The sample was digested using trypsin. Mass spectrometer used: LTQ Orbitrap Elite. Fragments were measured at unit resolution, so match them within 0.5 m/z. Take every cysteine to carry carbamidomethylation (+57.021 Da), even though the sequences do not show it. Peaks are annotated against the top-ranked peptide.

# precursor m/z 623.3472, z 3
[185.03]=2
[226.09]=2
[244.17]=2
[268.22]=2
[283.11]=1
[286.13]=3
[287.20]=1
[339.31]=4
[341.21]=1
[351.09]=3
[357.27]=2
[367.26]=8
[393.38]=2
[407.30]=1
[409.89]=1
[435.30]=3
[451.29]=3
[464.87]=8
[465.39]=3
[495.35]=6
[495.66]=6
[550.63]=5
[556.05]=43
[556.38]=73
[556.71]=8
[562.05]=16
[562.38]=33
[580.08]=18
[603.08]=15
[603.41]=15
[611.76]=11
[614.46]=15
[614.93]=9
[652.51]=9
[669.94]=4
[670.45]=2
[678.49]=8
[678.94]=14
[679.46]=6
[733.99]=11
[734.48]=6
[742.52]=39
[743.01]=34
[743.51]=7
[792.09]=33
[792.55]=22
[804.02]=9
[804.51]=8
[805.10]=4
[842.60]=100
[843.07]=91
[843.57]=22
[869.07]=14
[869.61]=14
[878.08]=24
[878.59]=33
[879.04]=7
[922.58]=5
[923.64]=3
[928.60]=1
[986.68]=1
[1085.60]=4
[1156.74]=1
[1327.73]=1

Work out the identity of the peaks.
226.09	y2-H2O
244.17	y2
286.13	b3
339.31	y3-H2O
357.27	y3
367.26	b4-H2O
464.87	y8^2
562.38	y15^3
614.46	y11^2
652.51	y6 or b12^2
678.49	y12^2
742.52	y13^2
792.09	y14^2
804.02	b15-H2O^2
842.60	y15^2
869.07	y16-H2O^2
878.08	y16^2
922.58	b9-H2O
923.64	b9-H2O isotope
928.60	y8
1085.60	b10-H2O
1156.74	y10

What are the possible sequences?
1. IATVQQAIDYISAHLPK, 99%

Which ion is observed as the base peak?
The annotation at m/z 842.60 is y15^2, which stands for the last 15 residues (TVQQAIDYISAHLPK), charge 2+.

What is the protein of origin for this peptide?
Acyl carrier protein (acpP, A0A1E7YRR4), residues 63 to 79.

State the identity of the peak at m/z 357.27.
The m/z 357.27 peak is y3, meaning the last 3 residues (LPK), charge 1+.